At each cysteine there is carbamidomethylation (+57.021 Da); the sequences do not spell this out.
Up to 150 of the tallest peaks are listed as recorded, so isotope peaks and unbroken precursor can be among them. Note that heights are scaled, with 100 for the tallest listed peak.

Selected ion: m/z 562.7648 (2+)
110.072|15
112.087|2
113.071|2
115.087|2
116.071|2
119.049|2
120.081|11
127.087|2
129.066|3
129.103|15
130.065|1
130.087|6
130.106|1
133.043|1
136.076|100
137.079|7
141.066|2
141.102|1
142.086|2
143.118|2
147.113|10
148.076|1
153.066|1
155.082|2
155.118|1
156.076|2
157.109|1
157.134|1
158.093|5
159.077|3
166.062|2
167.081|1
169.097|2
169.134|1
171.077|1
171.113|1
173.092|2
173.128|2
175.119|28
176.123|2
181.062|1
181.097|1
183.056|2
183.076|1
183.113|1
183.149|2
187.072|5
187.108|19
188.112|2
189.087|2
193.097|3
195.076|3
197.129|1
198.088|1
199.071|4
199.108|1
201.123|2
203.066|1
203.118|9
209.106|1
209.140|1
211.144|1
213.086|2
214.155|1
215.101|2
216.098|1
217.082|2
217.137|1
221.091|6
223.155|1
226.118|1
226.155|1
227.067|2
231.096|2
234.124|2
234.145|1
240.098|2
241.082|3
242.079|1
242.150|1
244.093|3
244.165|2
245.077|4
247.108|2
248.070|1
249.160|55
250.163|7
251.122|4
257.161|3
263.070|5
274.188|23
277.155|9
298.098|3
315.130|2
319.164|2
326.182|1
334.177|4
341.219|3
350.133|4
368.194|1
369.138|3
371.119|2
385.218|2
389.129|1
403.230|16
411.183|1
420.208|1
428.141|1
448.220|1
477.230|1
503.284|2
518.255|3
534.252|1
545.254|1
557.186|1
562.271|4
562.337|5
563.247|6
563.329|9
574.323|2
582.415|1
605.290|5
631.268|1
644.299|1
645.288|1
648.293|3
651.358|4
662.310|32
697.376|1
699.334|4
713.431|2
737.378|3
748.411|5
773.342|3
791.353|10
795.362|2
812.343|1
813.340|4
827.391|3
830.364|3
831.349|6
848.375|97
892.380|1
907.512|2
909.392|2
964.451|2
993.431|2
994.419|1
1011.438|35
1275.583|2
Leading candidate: IYGEGSDEVR, probability 99%
Theoretical neutral mass: 1123.5146 Da; Error: +0.4 ppm; Explained intensity: 63%; Cleavages seen: 9 of 9; Neutral mass: 1123.515 Da
Labelled peaks:
| m/z | ion |
|---|---|
| 112.087 | imm. R-NH3 |
| 136.076 | imm. Y |
| 137.079 | imm. Y iso1 |
| 157.109 | y1-H2O |
| 158.093 | y1-NH3 |
| 159.077 | int. GE-CO |
| 175.119 | y1 |
| 176.123 | y1 iso1 |
| 187.072 | int. GE |
| 193.097 | int. YG-CO |
| 203.066 | int. SD |
| 217.082 | int. DE-CO |
| 221.091 | int. YG |
| 227.067 | int. DE-H2O |
| 244.093 | int. GEG |
| 245.077 | int. DE |
| 249.160 | a2 |
| 250.163 | a2 iso1 |
| 257.161 | y2-NH3 |
| 274.188 | y2 |
| 277.155 | b2 |
| 334.177 | b3 |
| 350.133 | int. YGE |
| 385.218 | y3-H2O |
| 389.129 | int. EGSD |
| 403.230 | y3 |
| 518.255 | y4 |
| 605.290 | y5 |
| 644.299 | y6-H2O |
| 645.288 | y6-NH3 |
| 662.310 | y6 |
| 773.342 | y7-H2O |
| 791.353 | y7 |
| 830.364 | y8-H2O |
| 831.349 | y8-NH3 |
| 848.375 | y8 |
| 993.431 | y9-H2O |
| 994.419 | y9-NH3 |
| 1011.438 | y9 |

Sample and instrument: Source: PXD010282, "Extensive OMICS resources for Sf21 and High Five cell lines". Species in the dataset: Spodoptera frugiperda and Trichoplusia ni. Experimental condition: strain: Sf21; material: cells; extract: tryptic peptides, high pH reversed-phase prefractionated; method: MaxQuant Andromeda peak list, HCD FTMS. Protein cleavage by trypsin. The peak lists were processed by MaxQuant, which moves fragments of known charge to their 1+ m/z.